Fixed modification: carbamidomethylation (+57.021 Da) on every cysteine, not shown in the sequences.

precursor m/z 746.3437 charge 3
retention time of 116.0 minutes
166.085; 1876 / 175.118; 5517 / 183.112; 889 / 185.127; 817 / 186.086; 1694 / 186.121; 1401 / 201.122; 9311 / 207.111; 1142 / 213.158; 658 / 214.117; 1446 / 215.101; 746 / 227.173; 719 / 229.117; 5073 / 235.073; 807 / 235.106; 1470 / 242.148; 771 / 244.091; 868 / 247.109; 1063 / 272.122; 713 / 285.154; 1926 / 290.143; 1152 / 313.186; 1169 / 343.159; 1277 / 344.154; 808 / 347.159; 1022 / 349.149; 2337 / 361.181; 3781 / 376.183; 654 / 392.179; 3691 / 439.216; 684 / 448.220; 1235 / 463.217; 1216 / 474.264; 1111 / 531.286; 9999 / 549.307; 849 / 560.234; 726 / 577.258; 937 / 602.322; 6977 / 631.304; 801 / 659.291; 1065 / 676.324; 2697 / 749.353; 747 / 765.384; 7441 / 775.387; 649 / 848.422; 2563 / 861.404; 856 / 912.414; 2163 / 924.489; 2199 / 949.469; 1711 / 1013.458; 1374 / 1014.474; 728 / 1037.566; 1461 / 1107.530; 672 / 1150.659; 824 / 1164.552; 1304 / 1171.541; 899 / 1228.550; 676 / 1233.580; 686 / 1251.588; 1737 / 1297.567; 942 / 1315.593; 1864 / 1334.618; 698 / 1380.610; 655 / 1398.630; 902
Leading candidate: DLYANVVM[Oxidation]SGGTTM[Oxidation]YAGIADR (confidence 99%)
Molecular formula: C94H149N25O34S2
Precursor mass error: -2.1 ppm
Matched intensity: 81%
Source protein: Actin (PANT1444_LOCUS18605, A0A6T7U5C1)
Measured neutral mass: 2236.009 Da
Residues the ladder does not order: D1-L2, G11-T12
Identified fragments:
| m/z | ion |
|---|---|
| 531.29 | y5 |
| 201.12 | a2 |
| 765.38 | y7 |
| 602.32 | y6 |
| 175.12 | y1 |
| 229.12 | b2 |
| 361.18 | y3 |
| 392.18 | b3 |
| 676.32 | b6 |
| 848.42 | y8-64 |
| 349.15 | int(YAN) |
| 912.41 | y8 |
| 285.15 | int(ANV) |
| 1315.59 | y13 |
| 1251.59 | y13-64 |
| 949.47 | y9-64 |
| 186.09 | int(AN) |
| 235.11 | int(YA) |
| 214.12 | int(NV) |
| 186.12 | int(NV-28) |
| 1013.46 | y9 |
| 1164.55 | y12-64 |
| 463.22 | b4 |
| 313.19 | int(NVV) |
| 290.14 | y2 |
| 207.11 | int(YA-28) |
| 474.26 | y4 |
| 659.29 | b6-17 |
| 247.11 | int(VM[Oxidation]) |
| 1297.57 | y13-18 |
| 577.26 | b5 |
| 1398.63 | y14-64 |
| 1171.54 | y11 |
| 185.13 | int(IA) |
| 344.15 | y3-17 |
| 235.07 | int(M[Oxidation]S) |
| 242.15 | int(AGI) |
| 560.23 | b5-17 |
| 1228.55 | y12 |
| 1107.53 | y11-64 |
| 775.39 | b7 |

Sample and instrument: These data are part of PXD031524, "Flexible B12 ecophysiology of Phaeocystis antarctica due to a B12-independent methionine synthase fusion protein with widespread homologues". Organism of origin: Phaeocystis antarctica. Digestion protease: trypsin. For these measurements the instrument was Q Exactive.